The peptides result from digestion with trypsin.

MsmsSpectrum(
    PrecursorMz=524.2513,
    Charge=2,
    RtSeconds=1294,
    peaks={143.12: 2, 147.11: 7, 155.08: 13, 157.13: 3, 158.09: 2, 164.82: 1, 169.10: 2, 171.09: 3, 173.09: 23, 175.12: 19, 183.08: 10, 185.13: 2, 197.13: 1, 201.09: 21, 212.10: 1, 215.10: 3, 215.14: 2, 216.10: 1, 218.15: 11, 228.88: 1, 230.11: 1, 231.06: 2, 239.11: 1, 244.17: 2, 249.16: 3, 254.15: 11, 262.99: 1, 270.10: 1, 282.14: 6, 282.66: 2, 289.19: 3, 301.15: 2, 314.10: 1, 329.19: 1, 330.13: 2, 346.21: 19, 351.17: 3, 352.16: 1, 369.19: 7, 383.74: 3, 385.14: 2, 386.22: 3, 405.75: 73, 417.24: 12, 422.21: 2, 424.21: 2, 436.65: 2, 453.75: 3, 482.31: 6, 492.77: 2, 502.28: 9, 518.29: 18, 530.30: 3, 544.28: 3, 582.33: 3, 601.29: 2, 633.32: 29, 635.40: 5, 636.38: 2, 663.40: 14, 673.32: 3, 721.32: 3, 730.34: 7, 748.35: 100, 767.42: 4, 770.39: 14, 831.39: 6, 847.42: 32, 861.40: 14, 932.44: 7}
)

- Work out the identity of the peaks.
  y1: 147.11
a2: 173.09
b2-H2O: 183.08
b2: 201.09
internal TAG-H2O: 212.10
internal VD: 215.10
y2: 218.15
internal TAG: 230.11
internal DD: 231.06
b3-H2O: 282.14
y3: 289.19
internal TAGA: 301.15
internal VDD: 330.13
y4: 346.21
y5: 417.24
y9^2: 424.21
y6: 518.29
y7: 633.32
y8-H2O: 730.34
y8: 748.35
y9: 847.42

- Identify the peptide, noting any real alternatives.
  1) EAVDDTAGAAK, 0.99

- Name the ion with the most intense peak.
  The ion observed at m/z 748.35 is y8. It represents the last 8 residues (DDTAGAAK), charge 1+.

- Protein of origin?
  Arogenate dehydratase/prephenate dehydratase 2, chloroplastic (ADT2, Q9SSE7), residues 219 to 229; number of other genes with the same peptide: 3.

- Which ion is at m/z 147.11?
  The identity of the m/z 147.11 peak is y1: the last residue (K), charge 1+.

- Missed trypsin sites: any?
  No missed sites.